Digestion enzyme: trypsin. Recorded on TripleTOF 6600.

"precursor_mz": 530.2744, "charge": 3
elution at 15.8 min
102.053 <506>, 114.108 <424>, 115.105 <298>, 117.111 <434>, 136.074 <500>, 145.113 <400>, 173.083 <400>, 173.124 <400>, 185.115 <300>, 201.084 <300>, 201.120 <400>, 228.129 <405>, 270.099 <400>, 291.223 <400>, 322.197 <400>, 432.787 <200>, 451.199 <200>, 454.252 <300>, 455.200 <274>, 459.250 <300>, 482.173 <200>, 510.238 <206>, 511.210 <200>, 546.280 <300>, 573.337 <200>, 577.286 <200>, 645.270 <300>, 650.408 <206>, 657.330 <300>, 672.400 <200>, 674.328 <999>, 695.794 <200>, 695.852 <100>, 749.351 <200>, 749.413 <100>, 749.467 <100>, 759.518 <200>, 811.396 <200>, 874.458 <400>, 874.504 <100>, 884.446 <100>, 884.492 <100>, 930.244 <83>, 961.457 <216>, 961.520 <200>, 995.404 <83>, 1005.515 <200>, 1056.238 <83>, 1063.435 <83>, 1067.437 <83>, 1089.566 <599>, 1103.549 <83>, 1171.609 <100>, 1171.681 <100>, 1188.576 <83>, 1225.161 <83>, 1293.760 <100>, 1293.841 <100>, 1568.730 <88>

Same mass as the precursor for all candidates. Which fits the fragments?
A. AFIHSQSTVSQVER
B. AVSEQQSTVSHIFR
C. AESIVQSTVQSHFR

The answer is C, AESIVQSTVQSHFR.

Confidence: confident
Matched peaks: 322.197 is y2, 459.250 is y3, 546.280 is y4, 674.328 is y5, 874.458 is y7, 961.457 is y8, 1089.566 is y9, 1188.576 is y10, 201.084 is b2, 657.330 is y5-NH3, 1171.609 is y10-NH3, 270.099 is b3-H2O, 102.053 is imm. E